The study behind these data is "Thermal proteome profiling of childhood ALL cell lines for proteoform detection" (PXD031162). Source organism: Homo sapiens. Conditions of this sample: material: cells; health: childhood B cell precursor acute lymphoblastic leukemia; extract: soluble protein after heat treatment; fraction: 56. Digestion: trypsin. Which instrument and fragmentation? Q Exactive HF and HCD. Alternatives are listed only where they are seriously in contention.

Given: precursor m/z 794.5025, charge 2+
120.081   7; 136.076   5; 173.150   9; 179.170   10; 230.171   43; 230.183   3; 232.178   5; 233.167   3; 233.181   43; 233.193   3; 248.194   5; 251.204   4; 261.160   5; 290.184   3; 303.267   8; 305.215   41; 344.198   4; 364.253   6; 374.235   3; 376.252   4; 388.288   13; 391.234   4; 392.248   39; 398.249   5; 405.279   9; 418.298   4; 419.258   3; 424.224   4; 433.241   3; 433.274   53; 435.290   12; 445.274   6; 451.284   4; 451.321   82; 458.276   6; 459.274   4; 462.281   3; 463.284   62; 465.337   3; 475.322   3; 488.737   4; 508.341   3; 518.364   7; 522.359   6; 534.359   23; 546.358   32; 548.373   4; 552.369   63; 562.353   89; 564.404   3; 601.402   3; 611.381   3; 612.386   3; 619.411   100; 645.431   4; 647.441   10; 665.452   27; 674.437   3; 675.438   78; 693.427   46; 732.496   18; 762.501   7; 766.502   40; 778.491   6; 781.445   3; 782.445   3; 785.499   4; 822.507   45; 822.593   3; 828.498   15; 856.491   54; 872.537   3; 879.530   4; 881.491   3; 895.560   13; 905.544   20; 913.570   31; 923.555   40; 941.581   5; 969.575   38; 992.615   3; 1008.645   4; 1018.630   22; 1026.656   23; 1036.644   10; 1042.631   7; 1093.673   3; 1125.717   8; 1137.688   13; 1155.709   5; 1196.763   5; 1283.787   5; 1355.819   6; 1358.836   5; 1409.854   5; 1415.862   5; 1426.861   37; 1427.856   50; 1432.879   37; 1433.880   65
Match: [TMTpro]-SAVLFTITK[TMTpro] (0.99)
Explained intensity: 48%
Bonds covered: 8 of 8
Precursor neutral mass: 1586.990 Da
Termini: one end was not made by the enzyme
Residues the ladder does not order: none
Annotation: 451.32 is y1, 552.37 is y2, 665.45 is y3, 766.50 is y4, 913.57 is y5, 1026.66 is y6, 1125.72 is y7, 1196.76 is y8, 392.25 is b1, 463.28 is b2, 562.35 is b3, 675.44 is b4, 822.51 is b5, 923.56 is b6, 1036.64 is b7, 1137.69 is b8, 647.44 is y3-H2O, 895.56 is y5-H2O, 1008.65 is y6-H2O, 445.27 is b2-H2O, 905.54 is b6-H2O, 1018.63 is b7-H2O, 364.25 is a1, 435.29 is a2, 534.36 is a3, 785.50 is parent-H2O 2+, 233.17 is internal LF-CO, 261.16 is internal LF, 120.08 is Imm-F, 305.22 is tag ion